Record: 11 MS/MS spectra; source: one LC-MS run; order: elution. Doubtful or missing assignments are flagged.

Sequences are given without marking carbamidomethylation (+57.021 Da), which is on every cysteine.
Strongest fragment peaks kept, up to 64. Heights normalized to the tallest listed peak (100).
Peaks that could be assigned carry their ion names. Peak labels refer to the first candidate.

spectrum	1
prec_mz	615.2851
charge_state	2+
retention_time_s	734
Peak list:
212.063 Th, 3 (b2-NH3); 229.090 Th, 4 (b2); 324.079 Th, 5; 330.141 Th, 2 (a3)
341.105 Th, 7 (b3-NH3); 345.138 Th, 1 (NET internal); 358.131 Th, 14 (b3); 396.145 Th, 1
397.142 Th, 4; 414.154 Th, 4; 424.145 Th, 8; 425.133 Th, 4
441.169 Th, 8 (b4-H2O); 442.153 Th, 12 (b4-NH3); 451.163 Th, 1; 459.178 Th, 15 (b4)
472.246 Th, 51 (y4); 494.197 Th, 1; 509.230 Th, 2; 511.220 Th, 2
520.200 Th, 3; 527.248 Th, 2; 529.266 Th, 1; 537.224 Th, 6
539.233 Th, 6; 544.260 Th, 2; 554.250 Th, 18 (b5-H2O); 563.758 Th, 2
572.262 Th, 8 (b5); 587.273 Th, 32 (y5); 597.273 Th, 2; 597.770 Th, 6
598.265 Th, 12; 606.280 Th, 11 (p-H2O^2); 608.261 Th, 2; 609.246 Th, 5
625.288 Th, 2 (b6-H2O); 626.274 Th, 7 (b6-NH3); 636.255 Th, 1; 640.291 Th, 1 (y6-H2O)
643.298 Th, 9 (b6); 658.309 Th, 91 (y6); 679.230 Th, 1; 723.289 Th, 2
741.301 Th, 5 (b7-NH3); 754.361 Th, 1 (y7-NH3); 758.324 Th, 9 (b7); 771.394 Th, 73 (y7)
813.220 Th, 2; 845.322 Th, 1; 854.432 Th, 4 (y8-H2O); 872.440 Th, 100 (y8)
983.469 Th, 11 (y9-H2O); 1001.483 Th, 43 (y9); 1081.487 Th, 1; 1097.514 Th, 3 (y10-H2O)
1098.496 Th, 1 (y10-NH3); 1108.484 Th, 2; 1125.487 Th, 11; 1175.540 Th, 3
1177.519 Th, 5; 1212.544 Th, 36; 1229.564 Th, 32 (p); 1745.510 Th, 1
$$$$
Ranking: {"NNETLADPEAR": "99%"}
Molecular formula: C49H80N16O21; Theoretical neutral mass: 1228.5684 Da; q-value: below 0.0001; Observed mass: 1228.556 Da

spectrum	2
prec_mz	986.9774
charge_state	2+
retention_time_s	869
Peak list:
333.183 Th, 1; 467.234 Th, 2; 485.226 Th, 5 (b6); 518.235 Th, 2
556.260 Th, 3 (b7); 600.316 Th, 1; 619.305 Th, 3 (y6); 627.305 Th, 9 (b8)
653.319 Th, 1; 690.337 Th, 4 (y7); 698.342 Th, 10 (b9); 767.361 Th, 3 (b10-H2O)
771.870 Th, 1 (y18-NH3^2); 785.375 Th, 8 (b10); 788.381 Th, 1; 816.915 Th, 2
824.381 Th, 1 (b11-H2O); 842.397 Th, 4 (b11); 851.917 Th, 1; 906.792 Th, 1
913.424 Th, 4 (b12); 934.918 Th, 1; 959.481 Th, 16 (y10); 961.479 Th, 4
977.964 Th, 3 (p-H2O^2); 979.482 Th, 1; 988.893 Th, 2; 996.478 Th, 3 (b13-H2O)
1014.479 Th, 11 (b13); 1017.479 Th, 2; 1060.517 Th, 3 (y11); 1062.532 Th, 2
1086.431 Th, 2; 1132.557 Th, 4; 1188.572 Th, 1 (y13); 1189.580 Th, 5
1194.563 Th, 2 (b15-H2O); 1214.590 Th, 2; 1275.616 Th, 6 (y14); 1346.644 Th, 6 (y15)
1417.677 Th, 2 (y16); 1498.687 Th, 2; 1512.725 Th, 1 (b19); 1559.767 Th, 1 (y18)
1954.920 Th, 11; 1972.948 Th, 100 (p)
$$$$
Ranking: {"EAAAAAAAASGATPTAATGEQGK": "98%"}
Molecular formula: C80H133N25O33; Theoretical neutral mass: 1971.9498 Da; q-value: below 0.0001; Observed mass: 1971.940 Da

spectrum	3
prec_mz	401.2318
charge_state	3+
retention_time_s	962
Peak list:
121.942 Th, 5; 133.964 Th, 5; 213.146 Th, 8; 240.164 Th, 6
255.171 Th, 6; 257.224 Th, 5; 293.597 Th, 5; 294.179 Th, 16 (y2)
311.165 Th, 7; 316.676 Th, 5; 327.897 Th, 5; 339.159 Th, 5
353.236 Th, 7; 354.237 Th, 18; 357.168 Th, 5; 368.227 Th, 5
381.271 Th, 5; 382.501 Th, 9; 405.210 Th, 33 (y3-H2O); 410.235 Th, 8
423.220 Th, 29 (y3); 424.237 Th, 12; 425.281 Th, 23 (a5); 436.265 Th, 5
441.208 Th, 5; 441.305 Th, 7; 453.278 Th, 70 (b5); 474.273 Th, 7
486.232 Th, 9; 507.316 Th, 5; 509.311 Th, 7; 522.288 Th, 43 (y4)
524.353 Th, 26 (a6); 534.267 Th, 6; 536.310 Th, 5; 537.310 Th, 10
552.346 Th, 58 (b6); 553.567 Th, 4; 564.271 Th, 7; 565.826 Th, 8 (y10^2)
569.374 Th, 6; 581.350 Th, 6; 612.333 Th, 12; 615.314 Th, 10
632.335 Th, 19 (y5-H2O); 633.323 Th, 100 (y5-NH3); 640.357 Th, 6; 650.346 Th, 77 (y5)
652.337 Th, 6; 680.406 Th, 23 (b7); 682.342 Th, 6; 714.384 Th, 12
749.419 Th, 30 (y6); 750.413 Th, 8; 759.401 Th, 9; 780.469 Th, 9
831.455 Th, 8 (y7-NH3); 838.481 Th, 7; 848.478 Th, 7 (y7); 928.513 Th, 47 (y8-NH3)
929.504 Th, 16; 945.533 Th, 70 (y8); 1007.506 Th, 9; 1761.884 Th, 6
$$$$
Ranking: {"AGKPVVQVEFK": "99%"}
Molecular formula: C56H92N14O15; Theoretical neutral mass: 1200.6867 Da; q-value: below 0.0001; Observed mass: 1200.674 Da

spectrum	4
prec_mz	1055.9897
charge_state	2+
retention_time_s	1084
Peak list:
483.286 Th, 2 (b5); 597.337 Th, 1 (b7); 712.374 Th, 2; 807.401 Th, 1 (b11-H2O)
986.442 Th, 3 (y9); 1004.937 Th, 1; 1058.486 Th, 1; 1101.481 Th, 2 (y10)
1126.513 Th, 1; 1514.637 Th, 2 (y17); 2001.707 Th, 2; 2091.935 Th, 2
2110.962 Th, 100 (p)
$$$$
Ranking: {"VAQAIGGGGGGGGADPGDDDLQAR": "60%", "anything else": "40%"}
Observed mass: 2109.965 Da

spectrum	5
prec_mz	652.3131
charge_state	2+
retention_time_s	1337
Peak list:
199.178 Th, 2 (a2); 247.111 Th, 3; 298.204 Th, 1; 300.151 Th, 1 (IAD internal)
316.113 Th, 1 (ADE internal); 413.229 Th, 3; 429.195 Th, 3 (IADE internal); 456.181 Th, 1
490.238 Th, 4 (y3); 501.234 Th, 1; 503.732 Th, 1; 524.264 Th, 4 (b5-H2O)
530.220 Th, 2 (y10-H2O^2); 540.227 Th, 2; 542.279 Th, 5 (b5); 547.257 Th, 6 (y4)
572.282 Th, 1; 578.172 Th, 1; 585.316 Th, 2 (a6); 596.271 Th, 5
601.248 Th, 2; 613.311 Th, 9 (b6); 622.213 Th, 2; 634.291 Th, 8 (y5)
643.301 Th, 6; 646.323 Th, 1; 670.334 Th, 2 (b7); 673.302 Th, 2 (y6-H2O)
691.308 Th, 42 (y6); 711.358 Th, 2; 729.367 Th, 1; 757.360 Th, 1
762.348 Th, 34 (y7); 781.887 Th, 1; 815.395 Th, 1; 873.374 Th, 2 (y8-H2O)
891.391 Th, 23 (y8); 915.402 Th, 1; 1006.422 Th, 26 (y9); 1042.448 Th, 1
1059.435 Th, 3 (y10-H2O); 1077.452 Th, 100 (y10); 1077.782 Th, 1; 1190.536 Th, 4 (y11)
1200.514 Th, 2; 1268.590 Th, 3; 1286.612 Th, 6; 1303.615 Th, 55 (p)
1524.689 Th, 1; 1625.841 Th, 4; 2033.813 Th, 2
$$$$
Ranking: {"LIADEAGSGWER": "99%"}
Molecular formula: C56H86N16O20; Theoretical neutral mass: 1302.6204 Da; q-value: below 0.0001; Observed mass: 1302.612 Da

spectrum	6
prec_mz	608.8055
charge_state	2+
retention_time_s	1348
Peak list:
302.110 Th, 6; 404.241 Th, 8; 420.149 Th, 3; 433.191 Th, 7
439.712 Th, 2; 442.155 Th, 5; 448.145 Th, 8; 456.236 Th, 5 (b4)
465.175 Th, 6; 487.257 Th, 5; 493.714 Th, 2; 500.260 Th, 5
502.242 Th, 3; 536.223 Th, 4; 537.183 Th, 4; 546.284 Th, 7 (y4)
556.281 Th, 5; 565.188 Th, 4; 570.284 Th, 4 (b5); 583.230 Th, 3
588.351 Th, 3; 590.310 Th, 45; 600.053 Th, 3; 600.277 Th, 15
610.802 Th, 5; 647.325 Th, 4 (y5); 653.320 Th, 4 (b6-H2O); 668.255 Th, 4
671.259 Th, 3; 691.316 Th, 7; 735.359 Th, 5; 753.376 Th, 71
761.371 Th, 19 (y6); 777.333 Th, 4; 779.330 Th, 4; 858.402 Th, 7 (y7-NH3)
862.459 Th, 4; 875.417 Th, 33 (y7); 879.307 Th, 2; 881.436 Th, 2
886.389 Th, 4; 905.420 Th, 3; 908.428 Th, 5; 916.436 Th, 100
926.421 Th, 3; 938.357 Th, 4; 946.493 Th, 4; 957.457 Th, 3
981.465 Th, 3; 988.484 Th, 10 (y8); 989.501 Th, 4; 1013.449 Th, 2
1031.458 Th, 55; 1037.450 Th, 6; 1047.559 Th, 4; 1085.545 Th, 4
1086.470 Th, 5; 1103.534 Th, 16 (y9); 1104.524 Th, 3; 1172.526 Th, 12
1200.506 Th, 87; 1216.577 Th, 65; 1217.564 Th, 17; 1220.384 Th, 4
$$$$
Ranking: {"IDINNTLEER": "90%"}
Molecular formula: C50H85N15O20; Theoretical neutral mass: 1215.6095 Da; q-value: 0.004; Observed mass: 1215.596 Da

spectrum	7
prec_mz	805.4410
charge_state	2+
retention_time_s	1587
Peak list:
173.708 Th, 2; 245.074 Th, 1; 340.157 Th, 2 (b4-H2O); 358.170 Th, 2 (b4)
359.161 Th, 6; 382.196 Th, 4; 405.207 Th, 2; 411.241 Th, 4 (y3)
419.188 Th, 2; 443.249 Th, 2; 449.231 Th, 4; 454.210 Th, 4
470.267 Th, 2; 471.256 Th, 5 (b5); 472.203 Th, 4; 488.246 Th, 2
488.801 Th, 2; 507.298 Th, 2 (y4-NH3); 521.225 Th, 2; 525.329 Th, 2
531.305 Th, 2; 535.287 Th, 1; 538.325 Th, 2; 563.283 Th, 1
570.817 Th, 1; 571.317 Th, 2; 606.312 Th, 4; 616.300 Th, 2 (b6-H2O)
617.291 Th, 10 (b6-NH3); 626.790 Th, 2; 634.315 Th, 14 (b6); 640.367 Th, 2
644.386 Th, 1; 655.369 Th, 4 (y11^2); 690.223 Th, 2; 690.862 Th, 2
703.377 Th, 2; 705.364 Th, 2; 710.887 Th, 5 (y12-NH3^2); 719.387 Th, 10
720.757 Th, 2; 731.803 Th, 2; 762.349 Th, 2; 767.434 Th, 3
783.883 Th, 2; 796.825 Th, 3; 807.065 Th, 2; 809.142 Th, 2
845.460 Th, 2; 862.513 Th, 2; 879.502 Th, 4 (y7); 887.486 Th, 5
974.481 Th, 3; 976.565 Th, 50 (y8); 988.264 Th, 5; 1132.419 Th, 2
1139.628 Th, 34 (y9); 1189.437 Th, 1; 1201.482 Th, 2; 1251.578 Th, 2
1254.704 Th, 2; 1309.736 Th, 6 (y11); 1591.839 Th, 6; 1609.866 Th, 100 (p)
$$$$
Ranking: {"ATQGIYPLQNIHVR": "90%"}
Molecular formula: C72H116N22O20; Theoretical neutral mass: 1608.8736 Da; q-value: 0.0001; Observed mass: 1608.867 Da

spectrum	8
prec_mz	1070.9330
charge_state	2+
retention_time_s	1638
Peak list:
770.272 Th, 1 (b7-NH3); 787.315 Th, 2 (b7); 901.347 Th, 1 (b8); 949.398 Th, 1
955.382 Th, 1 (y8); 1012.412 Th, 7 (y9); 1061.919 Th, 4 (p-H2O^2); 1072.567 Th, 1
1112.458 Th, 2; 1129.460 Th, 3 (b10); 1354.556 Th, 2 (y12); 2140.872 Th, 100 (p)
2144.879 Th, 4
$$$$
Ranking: {"EDEEGNLNEVGYDDIGGCR": "60%", "anything else": "40%"}
Observed mass: 2139.851 Da

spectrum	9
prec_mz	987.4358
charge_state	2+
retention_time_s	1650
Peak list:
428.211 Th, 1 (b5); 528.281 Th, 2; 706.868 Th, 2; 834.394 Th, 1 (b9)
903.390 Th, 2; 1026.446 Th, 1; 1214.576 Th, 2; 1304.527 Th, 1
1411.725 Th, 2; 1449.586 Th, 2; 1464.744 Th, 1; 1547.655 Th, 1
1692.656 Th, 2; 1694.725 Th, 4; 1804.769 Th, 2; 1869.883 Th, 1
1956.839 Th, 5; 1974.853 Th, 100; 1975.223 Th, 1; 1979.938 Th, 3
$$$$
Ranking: {"AVGAEVGSYDSCNFDINR": "60%", "anything else": "40%"}
Observed mass: 1972.857 Da

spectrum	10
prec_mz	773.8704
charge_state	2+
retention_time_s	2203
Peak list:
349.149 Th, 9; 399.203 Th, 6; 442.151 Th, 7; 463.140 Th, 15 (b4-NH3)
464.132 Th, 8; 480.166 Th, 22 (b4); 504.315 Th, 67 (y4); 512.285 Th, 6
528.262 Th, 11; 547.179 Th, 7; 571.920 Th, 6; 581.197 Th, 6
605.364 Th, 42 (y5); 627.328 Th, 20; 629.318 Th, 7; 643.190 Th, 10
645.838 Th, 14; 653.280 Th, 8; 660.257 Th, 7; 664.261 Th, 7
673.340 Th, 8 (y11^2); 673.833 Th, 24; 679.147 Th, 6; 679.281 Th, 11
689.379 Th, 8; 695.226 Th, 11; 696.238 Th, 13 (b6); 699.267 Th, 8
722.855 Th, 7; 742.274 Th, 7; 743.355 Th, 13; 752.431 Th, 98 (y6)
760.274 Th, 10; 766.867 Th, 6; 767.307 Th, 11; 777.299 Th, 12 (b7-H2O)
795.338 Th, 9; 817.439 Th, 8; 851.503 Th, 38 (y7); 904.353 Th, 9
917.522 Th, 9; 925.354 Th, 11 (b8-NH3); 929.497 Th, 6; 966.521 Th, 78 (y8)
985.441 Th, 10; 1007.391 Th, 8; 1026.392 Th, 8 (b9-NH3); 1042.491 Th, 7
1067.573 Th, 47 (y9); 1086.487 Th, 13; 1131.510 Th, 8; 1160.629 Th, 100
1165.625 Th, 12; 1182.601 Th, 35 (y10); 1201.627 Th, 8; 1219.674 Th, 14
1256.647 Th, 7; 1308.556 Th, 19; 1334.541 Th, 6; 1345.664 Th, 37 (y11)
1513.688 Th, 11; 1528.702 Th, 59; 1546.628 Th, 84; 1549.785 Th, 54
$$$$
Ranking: {"SNYDTDVFTPLFK": "99%"}
Molecular formula: C72H103N15O23; Theoretical neutral mass: 1545.7351 Da; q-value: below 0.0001; Observed mass: 1545.726 Da

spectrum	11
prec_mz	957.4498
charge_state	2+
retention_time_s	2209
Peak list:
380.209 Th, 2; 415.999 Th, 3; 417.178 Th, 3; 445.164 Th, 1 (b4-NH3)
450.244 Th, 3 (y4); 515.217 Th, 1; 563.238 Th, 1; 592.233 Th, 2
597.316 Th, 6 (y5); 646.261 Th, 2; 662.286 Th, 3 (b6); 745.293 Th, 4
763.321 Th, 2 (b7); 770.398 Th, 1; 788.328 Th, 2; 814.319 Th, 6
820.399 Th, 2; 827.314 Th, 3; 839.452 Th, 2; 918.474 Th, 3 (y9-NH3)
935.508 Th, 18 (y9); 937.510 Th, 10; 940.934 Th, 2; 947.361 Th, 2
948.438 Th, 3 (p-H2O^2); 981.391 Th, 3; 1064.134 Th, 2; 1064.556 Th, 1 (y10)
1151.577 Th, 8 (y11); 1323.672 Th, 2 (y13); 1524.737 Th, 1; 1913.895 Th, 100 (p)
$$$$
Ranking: {"QDFAEATSEPGLAFAFGR": "90%"}
Molecular formula: C86H124N22O28; Theoretical neutral mass: 1912.8955 Da; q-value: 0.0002; Observed mass: 1912.885 Da

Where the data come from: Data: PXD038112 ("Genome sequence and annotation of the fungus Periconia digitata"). Organism(s): Periconia digitata. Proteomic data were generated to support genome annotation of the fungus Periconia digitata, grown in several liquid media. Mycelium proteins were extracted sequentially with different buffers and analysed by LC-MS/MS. Sample conditions: strain: Y3 (CNCM I-4278); material: mycelium. Digested with trypsin. MS instrument: timsTOF Pro.